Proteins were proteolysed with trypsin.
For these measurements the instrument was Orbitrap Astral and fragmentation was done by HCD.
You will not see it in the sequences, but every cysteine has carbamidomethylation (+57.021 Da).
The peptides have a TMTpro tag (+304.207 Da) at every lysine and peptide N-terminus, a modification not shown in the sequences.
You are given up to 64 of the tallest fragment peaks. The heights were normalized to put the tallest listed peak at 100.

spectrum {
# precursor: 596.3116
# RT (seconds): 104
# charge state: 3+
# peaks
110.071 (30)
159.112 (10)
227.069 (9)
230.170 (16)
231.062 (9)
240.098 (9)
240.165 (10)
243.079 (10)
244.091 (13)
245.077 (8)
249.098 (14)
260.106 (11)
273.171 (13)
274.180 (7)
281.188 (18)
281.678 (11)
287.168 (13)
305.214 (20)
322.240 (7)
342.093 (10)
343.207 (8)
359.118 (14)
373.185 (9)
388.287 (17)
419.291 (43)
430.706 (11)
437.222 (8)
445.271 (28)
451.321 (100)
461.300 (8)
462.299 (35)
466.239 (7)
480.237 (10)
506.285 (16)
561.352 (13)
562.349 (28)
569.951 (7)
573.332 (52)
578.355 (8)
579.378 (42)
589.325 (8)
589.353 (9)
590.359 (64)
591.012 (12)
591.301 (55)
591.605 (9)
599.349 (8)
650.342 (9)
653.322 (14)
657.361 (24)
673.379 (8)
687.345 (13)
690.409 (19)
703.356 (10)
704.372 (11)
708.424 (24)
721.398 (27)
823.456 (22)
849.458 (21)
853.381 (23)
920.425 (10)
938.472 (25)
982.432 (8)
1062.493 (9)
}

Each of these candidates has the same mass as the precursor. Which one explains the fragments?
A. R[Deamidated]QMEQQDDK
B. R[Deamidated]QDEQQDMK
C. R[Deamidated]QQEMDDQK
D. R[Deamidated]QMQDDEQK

The answer is D. b and y ions with a match: 4 for A, 3 for B, 4 for C and 9 for D.

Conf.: good, 90%
Annotation: 231.062 internal DD | 244.091 internal QD | 245.077 internal DE | 260.106 internal QM | 281.678 y2-NH3^2+ | 287.168 b2-NH3^2+ | 305.214 intact tag | 359.118 internal QDD | 451.321 y1 | 462.299 b1 | 562.349 y2-NH3 | 573.332 b2-NH3 | 579.378 y2 | 590.359 b2 | 690.409 y3-H2O | 704.372 b3-NH3 | 708.424 y3 | 721.398 b3 | 823.456 y4 | 849.458 b4 | 938.472 y5 | 1062.493 b6-NH3